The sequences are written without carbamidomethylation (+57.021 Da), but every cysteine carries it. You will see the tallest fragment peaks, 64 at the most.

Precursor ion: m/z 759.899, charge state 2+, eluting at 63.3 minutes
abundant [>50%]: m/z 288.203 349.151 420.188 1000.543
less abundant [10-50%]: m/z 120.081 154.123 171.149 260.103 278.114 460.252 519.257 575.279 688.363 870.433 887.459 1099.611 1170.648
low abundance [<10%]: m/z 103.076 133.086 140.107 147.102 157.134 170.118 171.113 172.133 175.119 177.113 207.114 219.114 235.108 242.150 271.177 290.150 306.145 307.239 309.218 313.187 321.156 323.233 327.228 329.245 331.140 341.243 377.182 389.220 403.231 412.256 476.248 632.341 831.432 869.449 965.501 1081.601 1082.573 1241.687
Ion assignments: 175.119 is y(1) +R; 288.203 is y(2) +I; 403.231 is y(3) +D; 460.252 is y(4) +G; 575.279 is y(5) +D; 688.363 is y(6) +L; 887.459 is y(8) +QA; 1000.543 is y(9) +I; 1099.611 is y(10) +V; 1170.648 is y(11) +A; 1241.687 is y(12) +A; 278.114 is b(2) +[Carbamyl]-SF; 349.151 is b(3) +A; 420.188 is b(4) +A; 519.257 is b(5) +V; 632.341 is b(6) +I; 831.432 is b(8) +QA; 271.177 is y(2)-NH3; 869.449 is y(8)-H2O; 870.433 is y(8)-NH3; 1081.601 is y(10)-H2O; 260.103 is b(2)-H2O; 331.140 is b(3)-H2O; 321.156 is a(3); 171.113 is AV internal; 219.114 is FA internal; 242.150 is IQ internal; 290.150 is FAA internal; 313.187 is IQA internal; 389.220 is FAAV internal; 412.256 is AVIQ internal; 120.081 is immonium F
Possible identities:
1. [Carbamyl]-SFAAVIQALDGDIR (highly likely, 90%)
Order not shown by the fragments: S1-F2, Q7-A8

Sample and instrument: Sample source (organism): Mus musculus. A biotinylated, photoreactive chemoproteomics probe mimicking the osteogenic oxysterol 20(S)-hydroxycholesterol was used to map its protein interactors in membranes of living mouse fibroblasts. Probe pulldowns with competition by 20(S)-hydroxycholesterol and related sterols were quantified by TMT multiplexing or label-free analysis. Recorded for this sample: strain: NIH3T3; material: cell lysate; extract: biotinylated 20(S)-hydroxycholesterol probe pulldown. The digestion used trypsin. The data were collected using HCD fragmentation.